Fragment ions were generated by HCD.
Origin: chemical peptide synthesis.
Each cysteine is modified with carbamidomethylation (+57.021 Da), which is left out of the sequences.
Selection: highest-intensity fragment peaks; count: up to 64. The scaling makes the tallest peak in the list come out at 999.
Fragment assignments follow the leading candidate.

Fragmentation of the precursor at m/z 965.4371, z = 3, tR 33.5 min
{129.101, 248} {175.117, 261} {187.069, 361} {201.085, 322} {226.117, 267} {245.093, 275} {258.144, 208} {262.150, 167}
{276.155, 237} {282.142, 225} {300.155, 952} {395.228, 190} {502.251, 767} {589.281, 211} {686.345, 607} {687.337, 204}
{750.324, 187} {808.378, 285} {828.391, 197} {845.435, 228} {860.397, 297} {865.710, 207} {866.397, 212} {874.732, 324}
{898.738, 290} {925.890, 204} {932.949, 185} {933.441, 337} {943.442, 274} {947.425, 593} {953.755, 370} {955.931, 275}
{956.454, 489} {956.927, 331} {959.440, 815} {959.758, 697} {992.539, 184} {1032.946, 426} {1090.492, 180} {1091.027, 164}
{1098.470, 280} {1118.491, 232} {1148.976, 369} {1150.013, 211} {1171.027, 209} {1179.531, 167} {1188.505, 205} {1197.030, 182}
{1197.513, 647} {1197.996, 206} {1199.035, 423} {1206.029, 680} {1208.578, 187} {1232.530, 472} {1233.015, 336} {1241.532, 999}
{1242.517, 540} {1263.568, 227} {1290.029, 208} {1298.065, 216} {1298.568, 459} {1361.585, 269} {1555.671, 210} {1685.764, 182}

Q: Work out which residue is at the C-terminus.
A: The residue is lysine (K).

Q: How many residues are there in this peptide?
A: 27 residues.

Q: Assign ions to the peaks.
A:
276.155	y2+
502.251	y4+
589.281	y5+
686.345	y6+
860.397	y8+
947.425	y9+
1118.491	y11+
1232.530	y12+
1361.585	y13+
1555.671	y15+
1032.946	y19++
1098.470	y20++
1148.976	y21++
1206.029	y22++
1241.532	y23++
1298.065	y24++
187.069	b2+
300.155	b3+
1197.030	b23++
129.101	y1-H2O+
258.144	y2-H2O+
1197.513	y22-NH3++
1233.015	y23-NH3++
282.142	b3-H2O+
395.228	b4-H2O+
1188.505	b23-NH3++
959.440	prec-H2O+++
959.758	prec-NH3+++
1298.568	y24++ M+1

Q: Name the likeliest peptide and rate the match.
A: EGLLANTMSKMYGHENGNSSSPSPEEK [very strong]

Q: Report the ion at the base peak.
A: m/z 1241.532 = y23++; the last 23 residues (ANTMSKMYGHENGNSSSPSPEEK), charge 2+.

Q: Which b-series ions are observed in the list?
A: b2, b3 and b23.